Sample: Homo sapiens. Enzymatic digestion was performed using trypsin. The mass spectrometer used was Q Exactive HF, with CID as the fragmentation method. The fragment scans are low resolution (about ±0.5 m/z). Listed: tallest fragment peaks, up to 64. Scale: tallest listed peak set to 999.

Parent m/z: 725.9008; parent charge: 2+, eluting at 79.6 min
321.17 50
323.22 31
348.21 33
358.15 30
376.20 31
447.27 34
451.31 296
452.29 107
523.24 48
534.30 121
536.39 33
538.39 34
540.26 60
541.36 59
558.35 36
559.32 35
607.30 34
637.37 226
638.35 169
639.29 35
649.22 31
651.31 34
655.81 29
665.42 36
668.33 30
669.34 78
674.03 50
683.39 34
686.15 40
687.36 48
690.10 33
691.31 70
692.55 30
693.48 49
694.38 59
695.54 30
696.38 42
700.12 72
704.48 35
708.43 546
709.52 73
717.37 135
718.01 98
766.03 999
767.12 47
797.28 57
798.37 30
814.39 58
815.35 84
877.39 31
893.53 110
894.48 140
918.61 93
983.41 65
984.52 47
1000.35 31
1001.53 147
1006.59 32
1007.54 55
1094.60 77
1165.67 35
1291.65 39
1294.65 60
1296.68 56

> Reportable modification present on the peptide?
Yes, it is modified: a TMTpro tag on K10.

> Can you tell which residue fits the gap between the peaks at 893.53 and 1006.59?
The observed gap, 113.06, agrees with the residue mass of leucine or isoleucine (L/I), 113.08.

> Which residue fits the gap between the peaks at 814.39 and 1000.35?
For a gap of 185.96, the match is tryptophan (W), with residue mass 186.08.

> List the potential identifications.
NTAASLQQWK[TMTpro]
ID confidence: near certain, 99%

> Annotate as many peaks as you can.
[(358.15, "b4"), (451.31, "y1"), (452.29, "y1 isotope"), (540.26, "b6-H2O"), (558.35, "b6"), (637.37, "y2"), (668.33, "b7-H2O"), (669.34, "b7-NH3"), (797.28, "b8-NH3"), (798.37, "b8-NH3 isotope"), (814.39, "b8"), (893.53, "y4"), (983.41, "b9-NH3"), (984.52, "b9-NH3 isotope"), (1000.35, "b9"), (1006.59, "y5")]